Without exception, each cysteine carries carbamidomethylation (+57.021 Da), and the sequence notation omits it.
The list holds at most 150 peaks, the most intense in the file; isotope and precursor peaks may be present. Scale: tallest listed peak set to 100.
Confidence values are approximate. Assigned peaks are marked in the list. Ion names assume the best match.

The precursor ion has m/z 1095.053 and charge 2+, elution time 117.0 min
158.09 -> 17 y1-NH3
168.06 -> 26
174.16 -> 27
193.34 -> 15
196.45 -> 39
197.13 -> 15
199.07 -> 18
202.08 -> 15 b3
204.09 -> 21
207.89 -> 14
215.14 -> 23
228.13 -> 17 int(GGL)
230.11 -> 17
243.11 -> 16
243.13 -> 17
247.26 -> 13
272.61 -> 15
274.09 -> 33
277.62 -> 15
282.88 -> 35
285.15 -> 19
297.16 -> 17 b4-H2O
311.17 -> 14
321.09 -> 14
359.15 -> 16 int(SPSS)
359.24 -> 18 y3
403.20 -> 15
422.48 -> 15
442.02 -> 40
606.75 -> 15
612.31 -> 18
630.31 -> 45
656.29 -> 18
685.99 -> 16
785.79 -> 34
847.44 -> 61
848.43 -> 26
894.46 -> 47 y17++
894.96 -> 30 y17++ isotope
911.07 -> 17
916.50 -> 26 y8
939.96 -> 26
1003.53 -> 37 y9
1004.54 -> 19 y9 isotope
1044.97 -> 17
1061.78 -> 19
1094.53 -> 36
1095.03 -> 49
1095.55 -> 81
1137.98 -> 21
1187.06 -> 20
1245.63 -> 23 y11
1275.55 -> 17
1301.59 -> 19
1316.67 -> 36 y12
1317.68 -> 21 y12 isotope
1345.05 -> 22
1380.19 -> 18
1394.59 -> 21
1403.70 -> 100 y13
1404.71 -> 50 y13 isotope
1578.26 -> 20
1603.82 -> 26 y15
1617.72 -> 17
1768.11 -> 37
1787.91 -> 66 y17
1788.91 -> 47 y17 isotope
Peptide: SGGLSPSSLSANQSSEILDIAR
ID confidence: strong
Formula: C90H153N27O36; Calculated mass: 2188.0972 Da; From protein: E3 ubiquitin-protein ligase (HECTD1, A0A671UDV7); Position in protein: 1915-1936; Measured neutral mass: 2188.091 Da; Order taken from the database: S1-G3, L4-S5, P6-S7, S8-L9, N12-Q13, S15-D19, I20-R22

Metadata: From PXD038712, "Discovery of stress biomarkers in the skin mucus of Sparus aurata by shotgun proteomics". The biological material was derived from Sparus aurata. Sample conditions: material: skin mucus; treatment: hypoxia. The proteins had been digested by trypsin. For these measurements the instrument was Q Exactive.